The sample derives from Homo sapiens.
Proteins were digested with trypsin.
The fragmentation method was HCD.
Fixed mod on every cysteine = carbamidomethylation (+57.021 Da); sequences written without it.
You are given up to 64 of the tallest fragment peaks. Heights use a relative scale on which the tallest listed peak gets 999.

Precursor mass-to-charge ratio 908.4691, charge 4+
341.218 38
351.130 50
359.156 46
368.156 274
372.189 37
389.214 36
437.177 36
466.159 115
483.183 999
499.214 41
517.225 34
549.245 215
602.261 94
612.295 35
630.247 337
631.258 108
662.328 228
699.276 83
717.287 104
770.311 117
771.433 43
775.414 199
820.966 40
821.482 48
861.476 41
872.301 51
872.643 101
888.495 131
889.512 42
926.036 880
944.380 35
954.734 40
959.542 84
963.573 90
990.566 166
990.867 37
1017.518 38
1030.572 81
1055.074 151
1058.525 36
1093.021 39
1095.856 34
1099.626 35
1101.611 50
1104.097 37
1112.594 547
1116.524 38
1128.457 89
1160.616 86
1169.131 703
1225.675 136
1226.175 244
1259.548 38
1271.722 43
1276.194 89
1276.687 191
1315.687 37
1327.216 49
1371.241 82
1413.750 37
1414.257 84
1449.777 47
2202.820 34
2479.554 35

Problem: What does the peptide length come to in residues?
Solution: The peptide has 33 residues.

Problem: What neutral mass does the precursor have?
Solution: By the relation M = (m/z − 1.00728) × 4, M is 3629.847 Da.

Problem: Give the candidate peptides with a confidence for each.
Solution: QQQDFSASSTTILDEEPIVNRGLAAALLLCQNK
Confidence: near certain

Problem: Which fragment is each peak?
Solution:
| m/z | ion |
|---|---|
| 483.183 | b4-NH3 |
| 926.036 | y17++ |
| 1169.131 | y21++ |
| 1112.594 | y20++ |
| 630.247 | b5-NH3 |
| 368.156 | b3-NH3 |
| 1226.175 | y22++ iso1 |
| 662.328 | y5 |
| 549.245 | y4 |
| 775.414 | y6 |
| 1276.687 | y23++ iso1 |
| 990.566 | y18++ |
| 1055.074 | y19++ |
| 1225.675 | y22++ |
| 888.495 | y7 |
| 717.287 | b6-NH3 |
| 1276.194 | y23++ |
| 1160.616 | y21-NH3++ |
| 1414.257 | y26++ iso1 |
| 959.542 | y8 |
| 1030.572 | y9 |
| 1101.611 | y10 |
| 1271.722 | y12 |
| 771.433 | y14++ |
| 820.966 | y15++ |
| 1413.750 | y26++ |
| 372.189 | y3-NH3 |
| 389.214 | y3 |

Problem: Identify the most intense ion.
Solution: m/z 483.183 is labelled b4-NH3, which refers to the first 4 residues (QQQD), charge 1+ after loss of ammonia.

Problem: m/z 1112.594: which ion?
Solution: The ion at m/z 1112.594 is y20++, corresponding to the last 20 residues (DEEPIVNRGLAAALLLCQNK), charge 2+.